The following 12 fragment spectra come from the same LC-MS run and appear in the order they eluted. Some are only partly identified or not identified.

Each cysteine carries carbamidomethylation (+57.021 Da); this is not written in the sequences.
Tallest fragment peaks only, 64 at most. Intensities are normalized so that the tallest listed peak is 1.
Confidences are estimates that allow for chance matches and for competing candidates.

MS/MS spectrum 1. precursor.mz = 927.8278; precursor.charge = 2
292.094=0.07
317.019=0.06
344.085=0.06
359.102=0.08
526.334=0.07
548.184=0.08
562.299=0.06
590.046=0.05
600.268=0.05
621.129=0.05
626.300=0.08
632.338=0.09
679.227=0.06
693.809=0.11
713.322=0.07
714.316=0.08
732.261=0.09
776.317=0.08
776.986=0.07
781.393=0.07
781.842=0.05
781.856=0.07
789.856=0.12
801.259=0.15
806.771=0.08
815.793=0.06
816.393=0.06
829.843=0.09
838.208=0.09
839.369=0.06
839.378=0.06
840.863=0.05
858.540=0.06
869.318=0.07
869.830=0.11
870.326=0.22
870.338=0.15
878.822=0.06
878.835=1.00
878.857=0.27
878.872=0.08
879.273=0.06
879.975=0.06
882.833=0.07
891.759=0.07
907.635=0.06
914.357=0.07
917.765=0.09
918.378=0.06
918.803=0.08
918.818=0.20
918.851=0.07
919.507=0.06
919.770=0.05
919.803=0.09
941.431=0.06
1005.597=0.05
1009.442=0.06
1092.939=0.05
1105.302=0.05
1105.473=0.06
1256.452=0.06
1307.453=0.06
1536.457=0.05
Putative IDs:
  NQGGY[+79.9663]GGSSS[+79.9663]SSSYGSGR (very low)
  NQGGY[+79.9663]GGSSSS[+79.9663]SSYGSGR (very low)
  NQGGY[+79.9663]GGSS[+79.9663]SSSSYGSGR (very low)
  NQGGYGGS[+79.9663]SSS[+79.9663]SSYGSGR (very low)
The site of the modification is ambiguous.
Peaks accounted for for the leading candidate: 878.835 = precursor-H3PO4++ | 918.818 = precursor-H2O++ | 801.259 = b8 | 806.771 = y16++ | 713.322 = y7 | 1536.457 = b15

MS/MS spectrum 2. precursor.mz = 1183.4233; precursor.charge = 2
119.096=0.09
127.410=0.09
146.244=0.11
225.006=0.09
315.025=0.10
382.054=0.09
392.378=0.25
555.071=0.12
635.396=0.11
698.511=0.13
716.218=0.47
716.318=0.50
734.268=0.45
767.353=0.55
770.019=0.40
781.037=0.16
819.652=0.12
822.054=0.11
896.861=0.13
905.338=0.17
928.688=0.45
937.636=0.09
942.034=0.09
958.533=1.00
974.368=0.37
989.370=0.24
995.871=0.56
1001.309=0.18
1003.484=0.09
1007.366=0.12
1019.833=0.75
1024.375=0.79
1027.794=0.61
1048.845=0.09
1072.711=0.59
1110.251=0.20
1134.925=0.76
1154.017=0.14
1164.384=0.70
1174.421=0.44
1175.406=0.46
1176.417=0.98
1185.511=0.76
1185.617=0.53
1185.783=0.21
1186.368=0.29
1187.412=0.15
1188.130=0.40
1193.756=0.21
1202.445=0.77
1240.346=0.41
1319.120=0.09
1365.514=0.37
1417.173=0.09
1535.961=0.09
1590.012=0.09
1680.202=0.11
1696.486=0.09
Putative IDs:
  NM[+15.9949]GGPY[+79.9663]GGGNYGPGGS[+79.9663]GGSGGYGGR (very low)
  NM[+15.9949]GGPY[+79.9663]GGGNYGPGGSGGSGGY[+79.9663]GGR (very low)
  NM[+15.9949]GGPYGGGNY[+79.9663]GPGGS[+79.9663]GGSGGYGGR (very low)
  NM[+15.9949]GGPY[+79.9663]GGGNY[+79.9663]GPGGSGGSGGYGGR (very low)
The site of the modification is ambiguous.
Peaks accounted for for the leading candidate: 1024.375 = y22++ | 1202.445 = y14 | 1164.384 = b11 | 995.871 = y21++ | 767.353 = y9 | 716.218 = b6 | 1174.421 = precursor-H2O++ | 1365.514 = y15 | 1001.309 = b10 | 1696.486 = b18-NH3

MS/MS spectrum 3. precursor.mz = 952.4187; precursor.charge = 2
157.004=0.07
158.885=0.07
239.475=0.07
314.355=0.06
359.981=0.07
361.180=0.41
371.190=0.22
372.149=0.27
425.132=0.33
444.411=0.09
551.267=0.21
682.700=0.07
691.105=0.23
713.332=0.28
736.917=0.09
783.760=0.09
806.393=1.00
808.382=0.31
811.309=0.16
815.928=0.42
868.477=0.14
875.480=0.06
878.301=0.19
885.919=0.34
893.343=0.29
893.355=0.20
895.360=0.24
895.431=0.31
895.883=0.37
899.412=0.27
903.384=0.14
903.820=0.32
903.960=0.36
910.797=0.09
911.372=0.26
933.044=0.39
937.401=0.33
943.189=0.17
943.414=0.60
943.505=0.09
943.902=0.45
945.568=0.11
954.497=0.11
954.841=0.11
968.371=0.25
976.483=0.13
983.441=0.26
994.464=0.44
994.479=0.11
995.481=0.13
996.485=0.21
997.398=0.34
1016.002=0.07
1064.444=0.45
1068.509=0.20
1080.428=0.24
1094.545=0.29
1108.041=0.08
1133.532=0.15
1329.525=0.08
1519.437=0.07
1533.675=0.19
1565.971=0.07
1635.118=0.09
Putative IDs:
  QNQTTS[+79.9663]AVSTPASSETSK (low)
  QNQTT[+79.9663]SAVSTPASSETSK (very low)
  QNQT[+79.9663]TSAVSTPASSETSK (very low)
The site of the modification is ambiguous.
Peaks accounted for for the leading candidate: 806.393 = y8 | 943.414 = precursor-H2O++ | 943.902 = precursor-NH3++ | 994.464 = y10 | 997.398 = b9 | 893.343 = b8-NH3 | 713.332 = b7-H3PO4 | 899.412 = b9-H3PO4 | 1080.428 = b10-H2O | 551.267 = y5 | 1533.675 = y15 | 811.309 = b7

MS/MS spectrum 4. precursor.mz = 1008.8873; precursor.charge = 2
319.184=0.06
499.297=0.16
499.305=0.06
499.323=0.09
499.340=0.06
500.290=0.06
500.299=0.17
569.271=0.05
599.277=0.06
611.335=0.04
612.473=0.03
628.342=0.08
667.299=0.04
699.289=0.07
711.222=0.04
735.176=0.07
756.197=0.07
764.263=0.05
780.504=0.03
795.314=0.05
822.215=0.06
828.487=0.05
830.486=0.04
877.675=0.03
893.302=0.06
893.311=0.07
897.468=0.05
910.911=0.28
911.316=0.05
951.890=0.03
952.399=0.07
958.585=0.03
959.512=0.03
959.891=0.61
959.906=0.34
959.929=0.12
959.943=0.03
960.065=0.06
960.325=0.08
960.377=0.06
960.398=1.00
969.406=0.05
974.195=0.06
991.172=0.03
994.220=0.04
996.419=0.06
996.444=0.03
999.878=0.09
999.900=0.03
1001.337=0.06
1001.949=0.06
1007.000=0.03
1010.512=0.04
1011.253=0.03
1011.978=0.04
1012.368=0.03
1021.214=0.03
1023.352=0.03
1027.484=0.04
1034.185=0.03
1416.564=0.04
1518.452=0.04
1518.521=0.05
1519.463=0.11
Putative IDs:
  [-17.0265]-QAREES[+79.9663]EES[+79.9663]EAEPVQR (fairly high)
Peaks accounted for: 959.891 = precursor-H3PO4++ | 499.297 = y4 | 999.878 = precursor-H2O++ | 628.342 = y5 | 893.302 = b7 | 764.263 = b6 | 795.314 = b7-H3PO4 | 1518.452 = b12

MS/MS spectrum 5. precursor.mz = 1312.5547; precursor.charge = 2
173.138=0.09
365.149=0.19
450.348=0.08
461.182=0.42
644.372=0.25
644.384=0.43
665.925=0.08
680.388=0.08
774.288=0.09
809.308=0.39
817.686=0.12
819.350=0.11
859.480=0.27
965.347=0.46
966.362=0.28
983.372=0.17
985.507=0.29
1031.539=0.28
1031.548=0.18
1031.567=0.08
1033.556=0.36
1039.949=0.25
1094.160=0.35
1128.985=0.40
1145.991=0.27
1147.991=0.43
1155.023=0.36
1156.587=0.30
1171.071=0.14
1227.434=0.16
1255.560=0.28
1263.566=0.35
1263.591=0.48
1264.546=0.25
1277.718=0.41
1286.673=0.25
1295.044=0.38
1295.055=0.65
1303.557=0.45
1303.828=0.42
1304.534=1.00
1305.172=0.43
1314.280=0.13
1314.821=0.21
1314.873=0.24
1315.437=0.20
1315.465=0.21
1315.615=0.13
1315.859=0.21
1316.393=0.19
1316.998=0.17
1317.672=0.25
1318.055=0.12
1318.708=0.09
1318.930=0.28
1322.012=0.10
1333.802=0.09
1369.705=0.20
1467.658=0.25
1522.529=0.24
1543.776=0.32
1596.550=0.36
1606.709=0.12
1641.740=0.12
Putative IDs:
  MAEESSSSSSSSS[+79.9663]PTAATSQQQQLK (very low)
  MAEESSSSSSSSSPTAATS[+79.9663]QQQQLK (very low)
  MAEESSSSSSSSSPT[+79.9663]AATSQQQQLK (very low)
  MAEESSSSSSSSSPTAAT[+79.9663]SQQQQLK (very low)
The site of the modification is ambiguous.
Peaks accounted for for the leading candidate: 965.347 = b10-H2O | 1303.557 = precursor-H2O++ | 809.308 = b8 | 1263.566 = precursor-H3PO4++ | 1543.776 = y15-H3PO4 | 859.480 = y7 | 644.372 = y5 | 1467.658 = y13 | 1522.529 = b15 | 1369.705 = y13-H3PO4 | 1031.548 = y9 | 983.372 = b10 | 1641.740 = y15

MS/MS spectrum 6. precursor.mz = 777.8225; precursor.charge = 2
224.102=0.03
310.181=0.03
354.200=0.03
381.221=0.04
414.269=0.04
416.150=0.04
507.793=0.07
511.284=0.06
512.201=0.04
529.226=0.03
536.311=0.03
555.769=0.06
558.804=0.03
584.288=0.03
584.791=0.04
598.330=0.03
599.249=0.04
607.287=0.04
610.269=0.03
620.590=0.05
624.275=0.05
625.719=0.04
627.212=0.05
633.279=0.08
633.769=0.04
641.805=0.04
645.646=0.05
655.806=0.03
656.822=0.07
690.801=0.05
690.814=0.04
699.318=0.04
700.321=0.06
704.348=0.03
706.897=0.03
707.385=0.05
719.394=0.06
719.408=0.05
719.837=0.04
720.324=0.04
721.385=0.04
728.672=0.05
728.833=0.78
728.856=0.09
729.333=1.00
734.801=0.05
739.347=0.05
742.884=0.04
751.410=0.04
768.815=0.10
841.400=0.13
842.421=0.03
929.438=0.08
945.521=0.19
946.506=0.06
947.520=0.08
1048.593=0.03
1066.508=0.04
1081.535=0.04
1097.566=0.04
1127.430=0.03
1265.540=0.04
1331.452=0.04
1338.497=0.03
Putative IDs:
  SSDGS[+79.9663]LSHEEDLAK (medium)
  SSDGSLS[+79.9663]HEEDLAK (very low)
The site of the modification is ambiguous.
Peaks accounted for for the leading candidate: 729.333 = precursor-H3PO4++ isotope | 728.833 = precursor-H3PO4++ | 841.400 = y7 | 768.815 = precursor-H2O++ | 633.279 = y11++ | 555.769 = y10-H3PO4++ | 624.275 = y11-H2O++ | 690.801 = y12++ | 627.212 = b6 | 1265.540 = y11 | 584.791 = y11-H3PO4++ isotope | 641.805 = y12-H3PO4++ | 416.150 = b5-H3PO4 | 704.348 = y6 | 584.288 = y11-H3PO4++ | 529.226 = b6-H3PO4

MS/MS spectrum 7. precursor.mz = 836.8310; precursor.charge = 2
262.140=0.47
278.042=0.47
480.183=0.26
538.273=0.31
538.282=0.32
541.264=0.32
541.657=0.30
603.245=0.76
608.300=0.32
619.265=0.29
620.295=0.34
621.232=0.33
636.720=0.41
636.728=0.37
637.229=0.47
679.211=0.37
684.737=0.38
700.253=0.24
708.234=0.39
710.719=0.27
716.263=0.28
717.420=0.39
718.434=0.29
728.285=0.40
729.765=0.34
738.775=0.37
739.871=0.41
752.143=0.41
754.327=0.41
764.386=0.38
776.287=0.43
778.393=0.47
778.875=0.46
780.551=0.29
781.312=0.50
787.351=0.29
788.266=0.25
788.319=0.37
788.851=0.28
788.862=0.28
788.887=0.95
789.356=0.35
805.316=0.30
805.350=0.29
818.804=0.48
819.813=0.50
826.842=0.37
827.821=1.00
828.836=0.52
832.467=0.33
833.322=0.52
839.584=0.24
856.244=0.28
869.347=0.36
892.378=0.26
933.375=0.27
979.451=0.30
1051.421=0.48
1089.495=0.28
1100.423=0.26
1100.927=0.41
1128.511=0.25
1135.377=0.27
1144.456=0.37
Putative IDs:
  LTWHS[+79.9663]YPSEDDDK (medium)
  LTWHSY[+79.9663]PSEDDDK (very low)
The site of the modification is ambiguous.
Peaks accounted for for the leading candidate: 827.821 = precursor-H2O++ | 262.140 = y2 | 637.229 = y10++ isotope | 636.728 = y10++ | 729.765 = y11++ | 621.232 = y5 | 538.273 = b4 | 805.316 = y7 | 1135.377 = y9

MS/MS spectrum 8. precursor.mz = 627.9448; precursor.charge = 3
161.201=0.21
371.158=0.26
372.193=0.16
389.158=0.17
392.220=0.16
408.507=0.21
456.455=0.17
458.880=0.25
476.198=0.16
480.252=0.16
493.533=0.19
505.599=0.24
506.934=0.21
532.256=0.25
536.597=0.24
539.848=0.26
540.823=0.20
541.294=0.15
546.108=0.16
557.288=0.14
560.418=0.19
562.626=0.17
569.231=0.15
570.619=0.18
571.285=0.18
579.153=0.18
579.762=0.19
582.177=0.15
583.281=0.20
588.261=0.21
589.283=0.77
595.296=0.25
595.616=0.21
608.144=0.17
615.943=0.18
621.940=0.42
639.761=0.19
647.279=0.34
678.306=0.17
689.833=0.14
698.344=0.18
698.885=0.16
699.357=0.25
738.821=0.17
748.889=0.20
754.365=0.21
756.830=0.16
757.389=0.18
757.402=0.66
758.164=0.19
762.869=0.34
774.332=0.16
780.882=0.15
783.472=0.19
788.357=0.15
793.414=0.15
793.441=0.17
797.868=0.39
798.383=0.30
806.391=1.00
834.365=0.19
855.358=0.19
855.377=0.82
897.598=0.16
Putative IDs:
  TASESISNLS[+79.9663]EAGS[+79.9663]IKK (medium)
  TASESIS[+79.9663]NLS[+79.9663]EAGSIKK (very low)
  TASESIS[+79.9663]NLSEAGS[+79.9663]IKK (very low)
The site of the modification is ambiguous.
Peaks accounted for for the leading candidate: 806.391 = y15-H3PO4++ | 855.377 = y15++ | 589.283 = b6 | 621.940 = precursor-H2O+++ | 647.279 = y11++ | 762.869 = y14-H3PO4++ | 371.158 = b4-H2O | 595.296 = precursor-H3PO4+++ | 698.344 = y13-H3PO4++ | 738.821 = y13-NH3++ | 476.198 = b5

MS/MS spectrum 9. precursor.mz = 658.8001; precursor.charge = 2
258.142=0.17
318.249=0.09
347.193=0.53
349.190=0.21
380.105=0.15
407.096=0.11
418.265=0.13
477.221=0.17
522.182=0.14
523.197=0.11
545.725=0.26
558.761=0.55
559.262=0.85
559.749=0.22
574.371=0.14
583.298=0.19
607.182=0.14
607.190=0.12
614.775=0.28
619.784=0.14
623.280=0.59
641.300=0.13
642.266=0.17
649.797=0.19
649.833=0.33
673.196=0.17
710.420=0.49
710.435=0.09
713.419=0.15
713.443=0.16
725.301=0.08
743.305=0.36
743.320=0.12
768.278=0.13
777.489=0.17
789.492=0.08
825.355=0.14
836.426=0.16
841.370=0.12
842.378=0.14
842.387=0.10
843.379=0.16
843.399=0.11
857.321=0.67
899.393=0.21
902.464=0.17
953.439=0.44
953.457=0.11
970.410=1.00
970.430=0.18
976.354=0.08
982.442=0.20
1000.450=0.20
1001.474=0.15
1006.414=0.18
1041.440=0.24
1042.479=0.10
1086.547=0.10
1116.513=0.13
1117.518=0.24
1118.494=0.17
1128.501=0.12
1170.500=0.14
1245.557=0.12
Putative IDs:
  AEYY[+79.9663]HLLAEK (high)
Peaks accounted for: 970.410 = b7 | 857.321 = b6 | 623.280 = y9++ | 558.761 = y8++ | 347.193 = y3 | 710.420 = y6 | 614.775 = y9-NH3++ | 1041.440 = b8 | 649.797 = precursor-H2O++ | 258.142 = y2-H2O | 477.221 = y7++ | 1170.500 = b9 | 607.182 = b4 | 1116.513 = y8 | 1245.557 = y9 | 953.457 = y7

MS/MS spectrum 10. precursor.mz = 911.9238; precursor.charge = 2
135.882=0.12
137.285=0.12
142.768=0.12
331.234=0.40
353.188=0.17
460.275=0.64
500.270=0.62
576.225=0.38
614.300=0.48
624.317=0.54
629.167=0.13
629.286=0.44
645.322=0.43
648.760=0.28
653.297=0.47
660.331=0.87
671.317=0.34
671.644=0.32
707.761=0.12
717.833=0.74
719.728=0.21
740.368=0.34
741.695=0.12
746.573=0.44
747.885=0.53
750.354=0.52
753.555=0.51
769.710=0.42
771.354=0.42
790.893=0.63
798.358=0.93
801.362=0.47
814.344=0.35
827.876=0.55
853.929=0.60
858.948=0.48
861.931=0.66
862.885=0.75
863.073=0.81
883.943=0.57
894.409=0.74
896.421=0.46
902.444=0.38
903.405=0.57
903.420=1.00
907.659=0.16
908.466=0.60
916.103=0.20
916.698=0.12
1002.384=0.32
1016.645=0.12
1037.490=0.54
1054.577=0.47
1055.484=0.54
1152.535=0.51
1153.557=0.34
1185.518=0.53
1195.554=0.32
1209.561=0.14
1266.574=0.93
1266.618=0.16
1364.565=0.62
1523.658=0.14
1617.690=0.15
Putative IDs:
  GLGGSGGAGGPPGTPY[+79.9663]ELAK (medium)
  GLGGSGGAGGPPGT[+79.9663]PYELAK (very low)
The site of the modification is ambiguous.
Peaks accounted for for the leading candidate: 798.358 = y17++ | 1266.574 = y12 | 717.833 = y15-NH3++ | 460.275 = y4 | 903.405 = precursor-NH3++ | 1037.490 = y9-H2O | 1055.484 = y9 | 750.354 = b11-H2O | 1152.535 = y10 | 614.300 = b9 | 653.297 = b10-H2O | 331.234 = y3 | 671.317 = b10 | 1209.561 = y11

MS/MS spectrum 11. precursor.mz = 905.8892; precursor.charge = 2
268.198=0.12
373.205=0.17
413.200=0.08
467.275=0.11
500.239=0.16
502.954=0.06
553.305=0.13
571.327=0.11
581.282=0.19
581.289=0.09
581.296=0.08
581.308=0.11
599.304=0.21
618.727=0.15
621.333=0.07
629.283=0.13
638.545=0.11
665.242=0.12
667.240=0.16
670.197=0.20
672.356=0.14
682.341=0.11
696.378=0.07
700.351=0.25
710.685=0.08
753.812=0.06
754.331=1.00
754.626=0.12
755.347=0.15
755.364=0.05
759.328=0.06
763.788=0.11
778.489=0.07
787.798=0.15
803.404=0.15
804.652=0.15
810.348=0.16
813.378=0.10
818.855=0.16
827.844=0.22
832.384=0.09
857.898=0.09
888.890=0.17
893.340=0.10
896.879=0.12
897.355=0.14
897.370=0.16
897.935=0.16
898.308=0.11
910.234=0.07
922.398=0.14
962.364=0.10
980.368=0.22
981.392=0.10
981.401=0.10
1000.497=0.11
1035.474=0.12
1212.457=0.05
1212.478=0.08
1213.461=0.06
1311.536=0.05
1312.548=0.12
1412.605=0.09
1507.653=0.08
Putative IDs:
  SSEPVVTMSVEY[+79.9663]QM[+15.9949]K (high)
Peaks accounted for: 754.331 = y12++ | 700.351 = b7 | 980.368 = y7 | 599.304 = b6 | 818.855 = y13++ | 897.370 = precursor-NH3++ | 500.239 = b5 | 810.348 = y13-NH3++ | 672.356 = a7 | 665.242 = y4 | 896.879 = precursor-H2O++ | 682.341 = b7-H2O | 962.364 = y7-H2O | 813.378 = b8-H2O | 893.340 = y6 | 1507.653 = y12 | 581.296 = b6-H2O | 1212.478 = y9 | 413.200 = int. SEPV | 1311.536 = y10

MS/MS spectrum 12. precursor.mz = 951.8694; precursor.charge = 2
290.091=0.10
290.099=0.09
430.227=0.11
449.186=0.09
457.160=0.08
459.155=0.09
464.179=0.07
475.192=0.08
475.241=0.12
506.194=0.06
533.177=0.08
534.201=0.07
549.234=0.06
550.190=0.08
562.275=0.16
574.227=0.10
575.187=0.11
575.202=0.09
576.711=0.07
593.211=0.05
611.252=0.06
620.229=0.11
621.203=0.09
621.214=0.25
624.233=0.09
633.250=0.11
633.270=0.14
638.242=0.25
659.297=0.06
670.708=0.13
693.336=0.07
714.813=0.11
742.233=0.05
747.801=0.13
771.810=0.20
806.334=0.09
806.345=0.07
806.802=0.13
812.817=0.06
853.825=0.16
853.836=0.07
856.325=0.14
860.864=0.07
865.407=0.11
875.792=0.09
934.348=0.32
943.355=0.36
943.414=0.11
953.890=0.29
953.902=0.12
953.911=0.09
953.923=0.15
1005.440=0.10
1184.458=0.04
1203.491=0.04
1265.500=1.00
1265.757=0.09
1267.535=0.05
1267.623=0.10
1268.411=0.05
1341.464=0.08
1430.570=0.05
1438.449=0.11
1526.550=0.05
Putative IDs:
  SSDANYPAYY[+79.9663]ESWNR (high)
Peaks accounted for: 1265.500 = y9 | 943.355 = precursor-NH3++ | 934.348 = y6 | 638.242 = b6 | 621.214 = b6-NH3 | 771.810 = y11++ | 562.275 = y4 | 856.325 = y13-NH3++ | 475.241 = y3 | 575.187 = int. PAYY[+79.9663] | 620.229 = b6-H2O | 633.250 = y9++ | 806.334 = b8 | 290.099 = b3 | 1341.464 = b11 | 464.179 = int. DANY

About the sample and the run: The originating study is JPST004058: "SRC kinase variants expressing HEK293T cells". Sample species: Homo sapiens. Sample details: strain: HEK293T; material: cell lysate; extract: TiO2 phosphopeptide enrichment. The proteins were cleaved with trypsin.